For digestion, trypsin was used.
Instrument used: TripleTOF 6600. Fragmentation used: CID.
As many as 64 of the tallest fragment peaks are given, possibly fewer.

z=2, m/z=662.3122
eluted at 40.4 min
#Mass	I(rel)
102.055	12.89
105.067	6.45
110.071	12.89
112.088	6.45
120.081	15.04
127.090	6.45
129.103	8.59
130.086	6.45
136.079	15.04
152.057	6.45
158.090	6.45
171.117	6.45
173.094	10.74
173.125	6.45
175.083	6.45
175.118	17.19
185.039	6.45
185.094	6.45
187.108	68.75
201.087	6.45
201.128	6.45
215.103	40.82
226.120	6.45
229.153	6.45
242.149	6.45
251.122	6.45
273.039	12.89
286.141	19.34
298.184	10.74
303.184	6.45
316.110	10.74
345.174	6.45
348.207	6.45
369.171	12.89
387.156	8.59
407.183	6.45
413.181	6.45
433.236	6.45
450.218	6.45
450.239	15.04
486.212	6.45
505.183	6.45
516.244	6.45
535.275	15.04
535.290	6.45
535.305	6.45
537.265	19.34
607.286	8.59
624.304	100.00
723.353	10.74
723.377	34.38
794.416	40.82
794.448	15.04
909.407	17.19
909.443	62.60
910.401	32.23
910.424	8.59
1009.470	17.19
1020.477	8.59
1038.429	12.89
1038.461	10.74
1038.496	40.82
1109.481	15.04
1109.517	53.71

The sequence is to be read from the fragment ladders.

With a charge of 2+, the precursor at m/z 662.3122 amounts to 1322.610 Da as a neutral molecule.

y ladder (C-terminus first), start = water + proton (19.018):
y1 175.118: +156.100 = R
y(n) 450.239: +275.121 = a mass that would fit F + Q, or K + M(+15.99)
y(n) 624.304: +174.065 = a mass that would fit A + C, or S + S
y(n) 723.377: +99.073 = V
y(n) 794.416: +71.039 = A
y(n) 909.443: +115.027 = D
y(n) 1038.496: +129.053 = E
y(n) 1109.517: +71.021 = A
Spacing between the final y ion and MH+: 214.10 = a mass that would fit D + V

b series, N-terminal end first, starting from the mass of a proton (1.007):
b2 215.103: +214.096 = a mass that would fit D + V
b3 286.141: +71.038 = A

Partial sequence: [214.096 Da]AEDAV[174.065 Da][275.121 Da]R.

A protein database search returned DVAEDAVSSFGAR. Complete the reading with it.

The gap of 214.096 is DV, calculated 214.095.
The gap of 174.065 is SS, calculated 174.064.
The gap of 275.121 is FGA, calculated 275.127.
Calculated mass 1322.610 Da; observed 1322.610 Da.

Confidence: almost certain
Annotated peaks:
ion	m/z
Imm-E	102.055
Imm-R-NH3	112.088
Imm-F	120.081
y1-NH3	158.090
int AE-CO	173.094
y1	175.118
a2	187.108
int AE	201.087
b2	215.103
b3	286.141
int AVSS	345.174
y4	450.239
y6-NH3	607.286
y6	624.304
y7	723.377
y8	794.416
y9	909.443
y10-H2O	1020.477
y10	1038.496
y11	1109.517